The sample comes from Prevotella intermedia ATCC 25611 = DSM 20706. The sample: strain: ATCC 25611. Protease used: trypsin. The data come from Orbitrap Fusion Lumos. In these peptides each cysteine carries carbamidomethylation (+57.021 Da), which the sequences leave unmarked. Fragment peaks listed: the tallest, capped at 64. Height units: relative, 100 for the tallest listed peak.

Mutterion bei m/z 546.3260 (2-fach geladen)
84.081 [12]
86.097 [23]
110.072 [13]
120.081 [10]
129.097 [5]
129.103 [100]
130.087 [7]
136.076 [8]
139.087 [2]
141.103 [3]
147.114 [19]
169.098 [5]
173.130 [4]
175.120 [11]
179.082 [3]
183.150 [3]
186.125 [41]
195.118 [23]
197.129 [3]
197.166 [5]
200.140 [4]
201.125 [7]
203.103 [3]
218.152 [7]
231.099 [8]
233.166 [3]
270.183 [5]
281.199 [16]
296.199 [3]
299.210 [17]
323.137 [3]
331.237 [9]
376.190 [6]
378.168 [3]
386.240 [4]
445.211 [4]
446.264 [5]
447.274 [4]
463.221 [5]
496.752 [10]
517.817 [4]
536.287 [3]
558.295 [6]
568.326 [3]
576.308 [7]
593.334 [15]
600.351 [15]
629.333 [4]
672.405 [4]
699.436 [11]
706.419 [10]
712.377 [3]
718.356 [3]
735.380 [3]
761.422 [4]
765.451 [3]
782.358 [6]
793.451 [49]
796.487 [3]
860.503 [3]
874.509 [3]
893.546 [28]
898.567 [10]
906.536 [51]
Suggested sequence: GKLSIFDIAK [secure, 99%]
Modified residues: none | Chemical formula: C51H86N12O14 | Monoisotopic mass: 1090.6386 Da | Precursor mass error: -1.1 ppm | Matched intensity: 65% | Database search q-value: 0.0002 | Termini: one end was not made by the enzyme | Order not shown by the fragments: none
Assignments:
| m/z | ion |
|---|---|
| 129.103 | y1-H2O |
| 906.536 | y8 |
| 793.451 | y7 |
| 186.125 | b2 |
| 86.097 | imm(L/I) |
| 147.114 | y1 |
| 299.210 | b3 |
| 281.199 | b3-H2O |
| 593.334 | y5 |
| 84.081 | imm(K-NH3) |
| 706.419 | y6 |
| 120.081 | imm(F) |
| 331.237 | y3 |
| 576.308 | y5-NH3 |
| 130.087 | y1-NH3 |
| 201.125 | y2-NH3 |
| 218.152 | y2 |
| 376.190 | internal IFD |
| 169.098 | b2-NH3 |
| 463.221 | internal SIFD |
| 446.264 | y4 |
| 761.422 | b7 |
| 517.817 | y9(2+) |
| 200.140 | y2-H2O |
| 386.240 | b4 |
| 874.509 | b8 |